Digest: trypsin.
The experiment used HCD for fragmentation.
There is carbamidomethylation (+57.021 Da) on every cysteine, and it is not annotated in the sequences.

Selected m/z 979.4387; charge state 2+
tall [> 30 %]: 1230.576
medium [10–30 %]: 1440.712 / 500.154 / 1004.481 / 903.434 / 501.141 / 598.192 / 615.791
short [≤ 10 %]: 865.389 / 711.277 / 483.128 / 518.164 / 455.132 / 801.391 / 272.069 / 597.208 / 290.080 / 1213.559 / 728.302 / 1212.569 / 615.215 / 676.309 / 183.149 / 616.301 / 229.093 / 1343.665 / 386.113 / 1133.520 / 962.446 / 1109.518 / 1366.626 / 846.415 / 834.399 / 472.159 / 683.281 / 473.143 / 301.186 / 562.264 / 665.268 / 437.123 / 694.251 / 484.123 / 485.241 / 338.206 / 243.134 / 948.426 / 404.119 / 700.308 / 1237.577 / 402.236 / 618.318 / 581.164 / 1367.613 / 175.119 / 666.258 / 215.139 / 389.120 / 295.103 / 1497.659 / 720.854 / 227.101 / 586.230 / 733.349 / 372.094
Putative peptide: ECNNPLPETGGLNCTGPK (99%)
Modifications: only the fixed ones; Formula: C79H128N24O30S2; Mass error: -2.1 ppm; Matched intensity: 72%; Bonds covered: 13 of 17; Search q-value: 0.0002; Neutral mass: 1956.863 Da
Fragment assignments:
227.101,int. PE
229.093,int. NN
272.069,b2-H2O
290.080,b2
301.186,y3
386.113,b3-H2O
389.120,int. CNN
402.236,y4
404.119,b3
500.154,b4-H2O
501.141,b4-NH3
518.164,b4
562.264,y5
597.208,b5-H2O
598.192,b5-NH3
615.215,b5
615.791,y12++
676.309,y6
700.308,a6
711.277,b6-NH3
720.854,y14++
728.302,b6
846.415,y8
903.434,y9
1004.481,y10
1133.520,y11
1212.569,y12-H2O
1213.559,y12-NH3
1230.576,y12
1343.665,y13
1440.712,y14